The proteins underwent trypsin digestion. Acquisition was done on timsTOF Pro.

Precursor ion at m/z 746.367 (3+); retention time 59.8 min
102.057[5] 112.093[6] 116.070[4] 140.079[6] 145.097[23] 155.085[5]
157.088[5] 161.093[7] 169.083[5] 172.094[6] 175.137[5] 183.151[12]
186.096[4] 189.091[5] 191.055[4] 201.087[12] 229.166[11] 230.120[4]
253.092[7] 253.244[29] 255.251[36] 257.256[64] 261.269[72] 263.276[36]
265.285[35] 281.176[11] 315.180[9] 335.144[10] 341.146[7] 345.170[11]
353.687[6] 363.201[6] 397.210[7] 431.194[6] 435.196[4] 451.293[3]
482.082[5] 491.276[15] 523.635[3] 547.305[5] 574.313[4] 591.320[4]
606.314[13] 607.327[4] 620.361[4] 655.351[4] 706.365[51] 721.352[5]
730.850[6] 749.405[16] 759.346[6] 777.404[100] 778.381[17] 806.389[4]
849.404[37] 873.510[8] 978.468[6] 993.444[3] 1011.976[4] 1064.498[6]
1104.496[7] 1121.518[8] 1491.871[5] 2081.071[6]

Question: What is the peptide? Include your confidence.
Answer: [+304.2071]-GETNAPIEGSQAGDTAASTR (confidence 0.99)

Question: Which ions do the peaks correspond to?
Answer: 363.201 [y3], 606.314 [y6], 721.352 [y7], 778.381 [y8], 849.404 [y9], 1064.498 [y11], 1121.518 [y12], 730.850 [y15++], 491.276 [b2], 706.365 [b4], 777.404 [b5], 1104.496 [y12-NH3], 574.313 [b3-H2O], 749.405 [a5], 397.210 [int(PIEG)]

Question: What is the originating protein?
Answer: Protein SON isoform X2 (Son, A0A9J7JPR0), residues 35 to 54; it is shared, with other genes numbering 1.